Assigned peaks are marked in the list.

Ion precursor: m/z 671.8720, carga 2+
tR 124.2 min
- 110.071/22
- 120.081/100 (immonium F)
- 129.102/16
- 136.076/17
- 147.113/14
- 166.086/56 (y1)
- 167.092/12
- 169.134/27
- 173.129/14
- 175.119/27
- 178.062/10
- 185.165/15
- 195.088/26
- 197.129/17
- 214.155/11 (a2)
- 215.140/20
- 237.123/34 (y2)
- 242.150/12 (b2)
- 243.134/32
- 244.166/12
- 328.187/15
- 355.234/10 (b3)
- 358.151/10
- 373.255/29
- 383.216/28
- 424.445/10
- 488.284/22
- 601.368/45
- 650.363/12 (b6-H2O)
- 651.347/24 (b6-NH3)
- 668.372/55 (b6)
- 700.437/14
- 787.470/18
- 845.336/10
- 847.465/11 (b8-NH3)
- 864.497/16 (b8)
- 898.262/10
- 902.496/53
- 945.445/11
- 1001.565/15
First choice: QLLQANPVLEAF
Estimated probability: 99%
Modified residues: none; Formula: C62H99N15O18; Precursor error: +0.1 ppm; Intensity explained: 37%; Cleavages seen: 6 of 11; Source protein: Myosin heavy chain 14 (MYH14, A0AAA9S4Q7); Location: 332-343; Taxon: Bos taurus; Cleavage: one end was not made by the enzyme; Order taken from the database: Q1-L2, Q4-N6, P7-V8, L9-E10

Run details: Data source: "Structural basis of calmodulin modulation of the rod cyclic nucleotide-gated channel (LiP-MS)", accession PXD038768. The sample was taken from Bos taurus. Experimental condition: material: rod outer segment membranes. Proteolytic enzyme: trypsin. The measurements used Orbitrap Exploris 480 as the mass spectrometer and HCD for fragmentation.